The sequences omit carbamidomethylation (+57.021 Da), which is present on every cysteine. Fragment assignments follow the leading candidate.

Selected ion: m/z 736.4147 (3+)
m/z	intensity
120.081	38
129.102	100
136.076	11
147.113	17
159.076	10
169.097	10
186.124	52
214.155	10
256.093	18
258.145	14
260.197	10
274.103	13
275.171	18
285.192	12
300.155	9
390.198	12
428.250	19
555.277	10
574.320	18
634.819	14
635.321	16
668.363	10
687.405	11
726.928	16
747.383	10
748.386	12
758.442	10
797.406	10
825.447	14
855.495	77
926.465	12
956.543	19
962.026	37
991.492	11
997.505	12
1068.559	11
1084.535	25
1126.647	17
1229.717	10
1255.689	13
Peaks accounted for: 147.113 -> y1 +K; 275.171 -> y2 +Q; 390.198 -> y3 +D; 574.320 -> y5 +AI; 687.405 -> y6 +I; 758.442 -> y7 +A; 855.495 -> y8 +P; 428.250 -> y8^2; 956.543 -> y9 +T; 1126.647 -> y11 +GL; 1255.689 -> y12 +E; 962.026 -> y18^2; 285.192 -> b3 +VGK; 258.145 -> y2-NH3; 668.363 -> b13-NH3^2; 129.102 -> a2; 169.097 -> internal PA; 186.124 -> internal GK; 300.155 -> internal IEG; 555.277 -> internal PDVDK
Possible sequences:
1) VGKPDVDKIEGLTPAIAIDQK	confident, 99%
Mods: none | Error: +0.6 ppm | Intensity explained: 63% | Backbone bonds with an ion: 11 of 20 | Source protein: UvrABC system protein A (SMUL_0729, A0AA86AM10) | Position in protein: 66-86 | Protein's organism: Sulfurospirillum multivorans

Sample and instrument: Organisms in this study: Sulfurospirillum multivorans and Sulfurospirillum cavolei NBRC 109482. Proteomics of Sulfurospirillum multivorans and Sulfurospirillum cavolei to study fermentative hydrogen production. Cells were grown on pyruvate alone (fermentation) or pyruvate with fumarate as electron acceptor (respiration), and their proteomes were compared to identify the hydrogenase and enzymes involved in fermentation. Sample conditions: material: cells; extract: crude extract, short SDS gel cleanup. Protease: trypsin. Spectra were recorded on Orbitrap Fusion using HCD fragmentation.